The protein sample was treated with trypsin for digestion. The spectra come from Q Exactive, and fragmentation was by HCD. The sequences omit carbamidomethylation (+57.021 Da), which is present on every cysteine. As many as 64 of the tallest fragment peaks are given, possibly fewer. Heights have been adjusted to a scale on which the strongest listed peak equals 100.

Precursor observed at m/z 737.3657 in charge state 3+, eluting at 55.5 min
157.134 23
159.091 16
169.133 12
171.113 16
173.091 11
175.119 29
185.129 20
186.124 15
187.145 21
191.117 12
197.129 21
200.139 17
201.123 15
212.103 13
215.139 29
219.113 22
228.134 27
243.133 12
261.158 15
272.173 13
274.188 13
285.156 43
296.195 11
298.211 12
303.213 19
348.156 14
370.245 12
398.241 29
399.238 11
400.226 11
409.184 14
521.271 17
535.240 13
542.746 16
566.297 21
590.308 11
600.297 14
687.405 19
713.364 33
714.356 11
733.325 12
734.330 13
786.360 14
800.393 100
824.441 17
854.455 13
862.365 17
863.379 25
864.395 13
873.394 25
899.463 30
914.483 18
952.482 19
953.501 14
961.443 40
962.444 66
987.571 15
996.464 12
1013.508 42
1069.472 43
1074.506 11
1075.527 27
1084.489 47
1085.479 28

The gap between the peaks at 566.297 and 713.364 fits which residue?
The peaks are 147.067 apart, matching phenylalanine (F) with residue mass 147.068.

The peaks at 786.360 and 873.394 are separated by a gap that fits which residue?
The peaks are 87.034 apart, matching serine (S) with residue mass 87.032.

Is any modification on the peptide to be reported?
No, none.

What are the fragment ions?
y6 (800.393), b10 (1084.489), y8 (1013.508), y5 (713.364), y7 (899.463), y1 (175.119), b8 (873.394), b2 (219.113), y4 (566.297), b10^2 (542.746), b5 (600.297), b7 (786.360), y2 (274.188), a2 (191.117)

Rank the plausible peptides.
FAMIHGESPNINVSFYEVR (confidence 0.90)

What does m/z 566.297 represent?
You are looking at y4 at m/z 566.297, which corresponds to the last 4 residues (YEVR), charge 1+.

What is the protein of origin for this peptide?
Eukaryotic translation initiation factor 3 subunit B (PSYICH_LOCUS8785, A0A9P0CS34), residues 468 to 486.

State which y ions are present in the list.
y1, y2, y4, y5, y6, y7 and y8.

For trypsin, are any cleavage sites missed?
Missed sites: 0.